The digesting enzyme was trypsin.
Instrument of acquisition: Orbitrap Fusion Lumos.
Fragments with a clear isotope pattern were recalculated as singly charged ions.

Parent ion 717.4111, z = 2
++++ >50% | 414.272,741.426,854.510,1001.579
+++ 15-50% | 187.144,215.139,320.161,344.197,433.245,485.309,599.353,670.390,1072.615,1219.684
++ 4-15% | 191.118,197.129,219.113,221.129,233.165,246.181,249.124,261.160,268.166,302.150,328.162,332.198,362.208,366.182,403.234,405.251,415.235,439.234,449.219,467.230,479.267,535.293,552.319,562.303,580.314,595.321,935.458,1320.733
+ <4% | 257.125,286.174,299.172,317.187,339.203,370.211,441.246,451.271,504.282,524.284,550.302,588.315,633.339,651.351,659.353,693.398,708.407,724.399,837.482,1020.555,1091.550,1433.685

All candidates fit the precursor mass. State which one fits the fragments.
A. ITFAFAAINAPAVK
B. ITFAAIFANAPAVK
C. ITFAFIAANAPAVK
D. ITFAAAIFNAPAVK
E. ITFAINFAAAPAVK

C (ITFAFIAANAPAVK). Ion matches (b and y): 15 for A, 14 for B, 17 for C, 13 for D and 11 for E.

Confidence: 0.99
Fragment assignments: y2 = 246.181 | y4 = 414.272 | y5 = 485.309 | y6 = 599.353 | y7 = 670.390 | y8 = 741.426 | y9 = 854.510 | y10 = 1001.579 | y11 = 1072.615 | y12 = 1219.684 | y13 = 1320.733 | b2 = 215.139 | b3 = 362.208 | b4 = 433.245 | b5 = 580.314 | b6 = 693.398 | b10 = 1020.555 | y8-NH3 = 724.399 | y9-NH3 = 837.482 | b2-H2O = 197.129 | b3-H2O = 344.197 | b4-H2O = 415.235 | b5-H2O = 562.303 | a2 = 187.144 | a4 = 405.251 | a5 = 552.319 | precursor-H2O^2 = 708.407 | int. FA-CO = 191.118 | int. FA = 219.113 | int. TF-CO = 221.129 | int. FI-CO = 233.165 | int. TF = 249.124 | int. AAN = 257.125 | int. FI = 261.160 | int. PAV = 268.166 | int. TFA-H2O = 302.150 | int. TFA = 320.161 | int. AANA = 328.162 | int. AFI = 332.198 | int. APAV = 339.203 | int. FAF = 366.182 | int. IAAN = 370.211 | int. AFIA = 403.234 | int. TFAF = 467.230 | int. FAFI = 479.267